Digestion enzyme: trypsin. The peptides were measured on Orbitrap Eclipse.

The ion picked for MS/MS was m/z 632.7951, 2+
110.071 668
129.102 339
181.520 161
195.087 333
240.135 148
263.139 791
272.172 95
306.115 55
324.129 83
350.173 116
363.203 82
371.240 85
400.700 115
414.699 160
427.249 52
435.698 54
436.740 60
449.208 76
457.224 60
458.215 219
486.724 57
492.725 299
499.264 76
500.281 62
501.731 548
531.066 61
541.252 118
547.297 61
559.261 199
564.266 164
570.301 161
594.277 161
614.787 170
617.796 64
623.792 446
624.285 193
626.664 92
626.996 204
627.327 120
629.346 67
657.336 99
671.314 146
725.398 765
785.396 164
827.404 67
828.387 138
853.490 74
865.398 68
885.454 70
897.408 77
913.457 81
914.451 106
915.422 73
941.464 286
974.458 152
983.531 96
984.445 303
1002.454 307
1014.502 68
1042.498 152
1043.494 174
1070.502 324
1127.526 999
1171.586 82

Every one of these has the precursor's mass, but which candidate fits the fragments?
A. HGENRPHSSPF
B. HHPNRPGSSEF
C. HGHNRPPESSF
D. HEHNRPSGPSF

HGENRPHSSPF, choice A. How many b and y ions does each candidate match? 16 for A, 2 for B, 5 for C and 5 for D.

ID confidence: 99%
Matched peaks: {"110.071": "imm(H)", "195.087": "b2", "263.139": "y2", "306.115": "b3-18", "324.129": "b3", "350.173": "y3", "414.699": "b7^2", "449.208": "b8-18^2", "458.215": "b8^2", "492.725": "b9-18^2", "501.731": "b9^2", "541.252": "b10-18^2", "564.266": "y10^2", "594.277": "b5", "623.792": "precursor-18^2", "624.285": "precursor-17^2", "671.314": "y6", "828.387": "b7", "897.408": "b8-18", "915.422": "b8", "941.464": "y8", "974.458": "a9", "984.445": "b9-18", "1002.454": "b9", "1070.502": "y9", "1127.526": "y10"}